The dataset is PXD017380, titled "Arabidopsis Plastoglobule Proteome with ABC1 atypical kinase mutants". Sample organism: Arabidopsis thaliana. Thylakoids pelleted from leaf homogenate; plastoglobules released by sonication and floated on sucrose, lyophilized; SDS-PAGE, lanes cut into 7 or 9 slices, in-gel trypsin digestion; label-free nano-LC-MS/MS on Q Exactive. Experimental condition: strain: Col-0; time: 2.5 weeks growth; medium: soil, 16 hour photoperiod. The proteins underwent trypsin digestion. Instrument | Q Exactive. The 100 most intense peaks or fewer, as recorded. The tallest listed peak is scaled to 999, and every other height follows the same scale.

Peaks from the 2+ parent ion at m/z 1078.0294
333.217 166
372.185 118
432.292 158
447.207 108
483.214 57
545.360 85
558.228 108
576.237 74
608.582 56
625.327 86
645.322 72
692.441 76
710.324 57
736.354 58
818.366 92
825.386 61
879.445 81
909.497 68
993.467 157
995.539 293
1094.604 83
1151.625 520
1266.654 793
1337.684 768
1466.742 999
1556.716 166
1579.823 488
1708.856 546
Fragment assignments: 333.22 (y3 +VSK), 545.36 (y5 +IV), 692.44 (y6 +F), 995.54 (y9 +DTS), 1094.60 (y10 +V), 1151.63 (y11 +G), 1266.65 (y12 +D), 1337.68 (y13 +A), 1466.74 (y14 +E), 1579.82 (y15 +L), 1708.86 (y16 +E), 576.24 (b5), 818.37 (b7 +LE), 625.33 (y12-NH3^2), 558.23 (b5-H2O)
Best hit: GM(ox)LEELEADGVDTSFIVVSK
Assignment confidence: 99%
Modified residues: oxidation on M2 | Theoretical neutral mass: 2154.0402 Da | Explained intensity: 81% | Bond coverage: 11 of 19 | Observed mass: 2154.044 Da